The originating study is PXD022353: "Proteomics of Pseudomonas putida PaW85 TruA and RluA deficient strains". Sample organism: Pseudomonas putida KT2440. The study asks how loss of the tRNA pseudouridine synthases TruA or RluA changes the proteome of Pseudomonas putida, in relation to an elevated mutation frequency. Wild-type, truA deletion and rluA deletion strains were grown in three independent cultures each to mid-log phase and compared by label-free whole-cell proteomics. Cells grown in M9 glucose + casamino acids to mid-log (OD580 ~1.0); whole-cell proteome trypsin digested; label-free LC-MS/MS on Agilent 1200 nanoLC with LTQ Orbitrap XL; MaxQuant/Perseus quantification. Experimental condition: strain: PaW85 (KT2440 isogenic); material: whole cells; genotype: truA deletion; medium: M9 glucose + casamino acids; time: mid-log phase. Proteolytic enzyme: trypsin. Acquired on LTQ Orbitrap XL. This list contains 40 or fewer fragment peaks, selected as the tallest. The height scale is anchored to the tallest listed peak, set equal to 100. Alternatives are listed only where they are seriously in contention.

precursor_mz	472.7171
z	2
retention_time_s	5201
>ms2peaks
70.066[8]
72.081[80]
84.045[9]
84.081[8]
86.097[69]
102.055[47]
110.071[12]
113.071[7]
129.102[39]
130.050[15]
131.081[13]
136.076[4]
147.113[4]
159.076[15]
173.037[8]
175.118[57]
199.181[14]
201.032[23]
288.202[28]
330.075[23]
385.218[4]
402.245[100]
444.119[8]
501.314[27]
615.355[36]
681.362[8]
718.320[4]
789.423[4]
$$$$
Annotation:
y1	175.118
y2	288.202
y3	402.245
y4	501.314
y5	615.355
b2	201.032
b3	330.075
b4	444.119
y3-17	385.218
a2	173.037
V immonium	72.081
E-18 immonium	84.045
L/I immonium	86.097
E immonium	102.055
Rank 1: C[Pyro-carbamidomethyl]GENVNIR 75%
Observed mass: 943.420 Da